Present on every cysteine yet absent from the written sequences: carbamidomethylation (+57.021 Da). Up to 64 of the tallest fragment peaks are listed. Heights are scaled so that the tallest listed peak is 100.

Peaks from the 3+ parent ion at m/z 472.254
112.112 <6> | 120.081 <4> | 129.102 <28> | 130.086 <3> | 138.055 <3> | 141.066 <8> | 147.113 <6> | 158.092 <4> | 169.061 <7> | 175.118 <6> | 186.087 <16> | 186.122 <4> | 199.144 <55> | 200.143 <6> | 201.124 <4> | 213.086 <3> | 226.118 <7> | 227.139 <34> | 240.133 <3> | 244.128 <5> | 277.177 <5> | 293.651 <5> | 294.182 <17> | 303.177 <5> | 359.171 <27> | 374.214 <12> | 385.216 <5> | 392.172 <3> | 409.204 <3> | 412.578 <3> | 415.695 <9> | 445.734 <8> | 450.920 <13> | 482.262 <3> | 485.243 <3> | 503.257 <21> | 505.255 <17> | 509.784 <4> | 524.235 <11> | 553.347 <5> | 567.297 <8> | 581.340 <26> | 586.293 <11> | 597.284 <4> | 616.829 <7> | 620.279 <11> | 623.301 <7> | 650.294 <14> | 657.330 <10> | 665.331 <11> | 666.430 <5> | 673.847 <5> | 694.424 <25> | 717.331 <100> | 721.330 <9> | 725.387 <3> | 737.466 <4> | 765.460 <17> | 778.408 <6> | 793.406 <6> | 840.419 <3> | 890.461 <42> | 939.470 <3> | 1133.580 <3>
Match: DLRPVLAM[Oxidation]EAQR, very high
Molecular formula: C59H103N19O19S; Source protein: Integrin subunit alpha D (Itgam, A0A0G2K4L8); Protein positions: 748-759; Protein's organism: Rattus norvegicus; Order not fixed by the main ion series: D1-R3, P4-V5
What each peak is:
112.112 <6> "?" | 120.081 <4> "?" | 129.102 <28> "?" | 130.086 <3> "?" | 138.055 <3> "?" | 141.066 <8> "?" | 147.113 <6> "?" | 158.092 <4> "y1-NH3" | 169.061 <7> "?" | 175.118 <6> "y1" | 186.087 <16> "?" | 186.122 <4> "?" | 199.144 <55> "?" | 200.143 <6> "?" | 201.124 <4> "a2" | 213.086 <3> "?" | 226.118 <7> "?" | 227.139 <34> "?" | 240.133 <3> "?" | 244.128 <5> "?" | 277.177 <5> "?" | 293.651 <5> "?" | 294.182 <17> "?" | 303.177 <5> "y2" | 359.171 <27> "?" | 374.214 <12> "y3" | 385.216 <5> "b3" | 392.172 <3> "?" | 409.204 <3> "?" | 412.578 <3> "?" | 415.695 <9> "?" | 445.734 <8> "?" | 450.920 <13> "precursor-CH4SO^3" | 482.262 <3> "?" | 485.243 <3> "y4-H2O" | 503.257 <21> "y4" | 505.255 <17> "?" | 509.784 <4> "?" | 524.235 <11> "?" | 553.347 <5> "a5" | 567.297 <8> "?" | 581.340 <26> "b5" | 586.293 <11> "y5-CH4SO" | 597.284 <4> "?" | 616.829 <7> "?" | 620.279 <11> "?" | 623.301 <7> "?" | 650.294 <14> "y5" | 657.330 <10> "y6-CH4SO" | 665.331 <11> "?" | 666.430 <5> "a6" | 673.847 <5> "?" | 694.424 <25> "b6" | 717.331 <100> "?" | 721.330 <9> "y6" | 725.387 <3> "?" | 737.466 <4> "a7" | 765.460 <17> "b7" | 778.408 <6> "?" | 793.406 <6> "?" | 840.419 <3> "?" | 890.461 <42> "?" | 939.470 <3> "?" | 1133.580 <3> "?"
Probable second peptide in the scan: ANVDKPGLVDDFK [z=3] - 147.113 = y1, 186.087 = b2, 294.182 = y2, 409.204 = y3, 524.235 = y4, 623.301 = y5, 793.406 = y7, 890.461 = y8, 1133.580 = y10

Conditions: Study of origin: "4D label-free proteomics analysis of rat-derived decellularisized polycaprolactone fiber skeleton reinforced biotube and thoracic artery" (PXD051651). The sample was prepared from Rattus norvegicus. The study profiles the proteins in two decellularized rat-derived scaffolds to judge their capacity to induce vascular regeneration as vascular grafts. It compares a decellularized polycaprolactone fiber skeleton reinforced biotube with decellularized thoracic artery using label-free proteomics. The protein sample was treated with trypsin for digestion. MS/MS on Orbitrap Fusion, fragmentation by HCD.